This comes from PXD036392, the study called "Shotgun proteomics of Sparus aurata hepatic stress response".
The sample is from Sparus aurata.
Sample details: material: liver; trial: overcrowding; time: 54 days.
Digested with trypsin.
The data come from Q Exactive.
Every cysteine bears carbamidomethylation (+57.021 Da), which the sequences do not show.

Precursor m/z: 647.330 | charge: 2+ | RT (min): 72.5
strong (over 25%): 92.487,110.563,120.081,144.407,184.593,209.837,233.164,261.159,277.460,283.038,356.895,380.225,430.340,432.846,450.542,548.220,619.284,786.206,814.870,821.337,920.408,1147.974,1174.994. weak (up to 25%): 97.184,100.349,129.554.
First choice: IFLVSDPCQSK, probability 90%
Modified residues: only the fixed ones | Formula: C57H92N14O18S | Matched intensity: 36% | Bond coverage: 4 of 10 | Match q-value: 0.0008 | Source protein: Uncharacterized protein (A0A671Z417)
Peak identities: 619.284 [y5]; 821.337 [y7]; 920.408 [y8]; 261.159 [b2]; 233.164 [a2]; 120.081 [Imm-F]